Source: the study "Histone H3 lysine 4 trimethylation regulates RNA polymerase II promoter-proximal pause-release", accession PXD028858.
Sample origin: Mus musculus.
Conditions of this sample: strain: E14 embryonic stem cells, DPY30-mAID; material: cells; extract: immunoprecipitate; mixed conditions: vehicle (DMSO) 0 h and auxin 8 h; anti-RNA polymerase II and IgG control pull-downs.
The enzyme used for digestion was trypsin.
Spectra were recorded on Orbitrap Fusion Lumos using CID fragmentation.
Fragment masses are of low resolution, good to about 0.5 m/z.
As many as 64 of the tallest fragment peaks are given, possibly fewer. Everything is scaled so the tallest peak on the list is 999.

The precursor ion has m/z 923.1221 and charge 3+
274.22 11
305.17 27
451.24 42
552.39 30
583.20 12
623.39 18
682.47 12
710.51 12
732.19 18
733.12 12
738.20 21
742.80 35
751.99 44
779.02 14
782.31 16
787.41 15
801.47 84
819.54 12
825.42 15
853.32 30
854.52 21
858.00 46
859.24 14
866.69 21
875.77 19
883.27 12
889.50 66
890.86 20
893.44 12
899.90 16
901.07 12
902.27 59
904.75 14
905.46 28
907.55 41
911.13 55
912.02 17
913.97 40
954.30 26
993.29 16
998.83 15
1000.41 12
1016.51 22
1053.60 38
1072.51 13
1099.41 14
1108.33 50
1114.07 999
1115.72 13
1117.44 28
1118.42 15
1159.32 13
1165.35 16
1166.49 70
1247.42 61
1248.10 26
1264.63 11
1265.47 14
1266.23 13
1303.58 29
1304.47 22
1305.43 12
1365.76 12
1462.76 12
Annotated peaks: b11++ (801.47), y10 (1166.49), b12++ (858.00), b10++ (751.99), b13++ (907.55), y9 (1053.60), b10-H2O++ (742.80), y8 (954.30)
Peptide call: [TMTpro]-FNQLNEDVTHVIVGDYDDDVR
Match confidence: firm, 99%
Elemental formula: C114[13C]7H184N30[15N]2O42; Precursor error: +0.8 ppm; Share of listed intensity explained: 15%; Cleavages seen: 4 of 20; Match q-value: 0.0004; From protein: DNA topoisomerase 2-binding protein 1 (Topbp1, Q6ZQF0); Protein positions: 388-408; Protein's organism: Mus musculus